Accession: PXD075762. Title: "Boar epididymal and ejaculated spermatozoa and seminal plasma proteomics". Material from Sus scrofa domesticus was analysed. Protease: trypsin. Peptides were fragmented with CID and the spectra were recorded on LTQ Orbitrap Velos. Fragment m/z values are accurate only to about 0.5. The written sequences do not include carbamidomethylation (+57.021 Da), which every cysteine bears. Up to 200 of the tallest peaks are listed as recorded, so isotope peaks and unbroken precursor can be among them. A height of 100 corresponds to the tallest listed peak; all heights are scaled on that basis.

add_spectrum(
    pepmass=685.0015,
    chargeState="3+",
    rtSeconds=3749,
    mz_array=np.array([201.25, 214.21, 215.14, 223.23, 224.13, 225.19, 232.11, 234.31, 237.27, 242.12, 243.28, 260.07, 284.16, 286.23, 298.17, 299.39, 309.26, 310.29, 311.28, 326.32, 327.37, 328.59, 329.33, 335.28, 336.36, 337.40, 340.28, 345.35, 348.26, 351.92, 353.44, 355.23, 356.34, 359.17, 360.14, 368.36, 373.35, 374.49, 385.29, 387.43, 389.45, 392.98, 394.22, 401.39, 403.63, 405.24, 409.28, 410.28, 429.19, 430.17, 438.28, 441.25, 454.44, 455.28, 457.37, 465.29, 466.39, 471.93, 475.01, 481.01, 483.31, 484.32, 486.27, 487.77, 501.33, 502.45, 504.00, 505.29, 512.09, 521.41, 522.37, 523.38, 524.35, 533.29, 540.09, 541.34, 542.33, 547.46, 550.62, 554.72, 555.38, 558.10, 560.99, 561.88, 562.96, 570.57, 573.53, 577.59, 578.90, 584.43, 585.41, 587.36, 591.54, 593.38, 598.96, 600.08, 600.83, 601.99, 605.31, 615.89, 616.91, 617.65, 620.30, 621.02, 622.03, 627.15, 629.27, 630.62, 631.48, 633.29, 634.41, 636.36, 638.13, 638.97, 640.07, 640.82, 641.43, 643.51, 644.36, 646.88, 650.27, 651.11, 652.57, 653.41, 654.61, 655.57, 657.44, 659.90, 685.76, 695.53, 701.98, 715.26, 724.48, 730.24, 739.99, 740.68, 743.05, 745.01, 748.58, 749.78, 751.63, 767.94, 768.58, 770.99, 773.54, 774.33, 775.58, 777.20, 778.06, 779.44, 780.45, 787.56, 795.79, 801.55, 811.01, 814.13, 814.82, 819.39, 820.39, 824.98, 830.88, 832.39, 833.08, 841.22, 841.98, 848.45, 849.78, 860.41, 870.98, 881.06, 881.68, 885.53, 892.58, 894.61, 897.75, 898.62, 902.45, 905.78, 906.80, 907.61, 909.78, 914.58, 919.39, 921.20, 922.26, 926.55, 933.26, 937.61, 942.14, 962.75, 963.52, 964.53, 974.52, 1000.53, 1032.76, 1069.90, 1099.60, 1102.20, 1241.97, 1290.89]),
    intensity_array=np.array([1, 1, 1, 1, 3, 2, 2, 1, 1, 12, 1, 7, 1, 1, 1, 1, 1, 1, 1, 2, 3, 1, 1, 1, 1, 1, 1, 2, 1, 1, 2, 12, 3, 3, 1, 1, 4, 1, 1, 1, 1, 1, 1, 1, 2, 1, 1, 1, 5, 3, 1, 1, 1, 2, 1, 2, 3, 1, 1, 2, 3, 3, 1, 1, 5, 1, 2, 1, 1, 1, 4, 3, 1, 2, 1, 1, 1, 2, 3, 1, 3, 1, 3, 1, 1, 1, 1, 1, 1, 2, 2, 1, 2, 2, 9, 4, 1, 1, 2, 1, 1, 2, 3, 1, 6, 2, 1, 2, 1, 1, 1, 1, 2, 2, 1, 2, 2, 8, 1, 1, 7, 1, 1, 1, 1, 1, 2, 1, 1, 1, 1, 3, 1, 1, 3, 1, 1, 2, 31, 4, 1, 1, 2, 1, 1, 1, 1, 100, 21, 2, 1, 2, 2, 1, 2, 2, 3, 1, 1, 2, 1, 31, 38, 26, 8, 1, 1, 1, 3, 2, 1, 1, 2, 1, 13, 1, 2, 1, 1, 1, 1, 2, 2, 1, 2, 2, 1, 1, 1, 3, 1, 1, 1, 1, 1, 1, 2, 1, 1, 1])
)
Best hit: DGSIQGPLSVHAIQEWCR - very high
Modifications: only the fixed ones; Molecular formula: C88H137N27O28S; Monoisotopic mass: 2051.9847 Da; Explained intensity: 46%; Order taken from the database: D1-S3, P7-L8, S9-V10, H11-Q14, E15-R18
Interpreted peaks: 232.11 = a3 | 242.12 = b3-H2O | 260.07 = b3 | 355.23 = b4-H2O | 356.34 = b4-H2O isotope | 373.35 = b4 | 374.49 = b4 isotope | 483.31 = b5-H2O | 501.33 = b5 | 502.45 = b5 isotope | 598.96 = y15+++ | 643.51 = y10++ | 650.27 = y4 | 651.11 = y4 isotope | 748.58 = y12++ | 777.20 = y13++ | 832.39 = y14-H2O++ or y14-NH3++ | 841.22 = y14++ | 897.75 = y15++ | 1099.60 = y8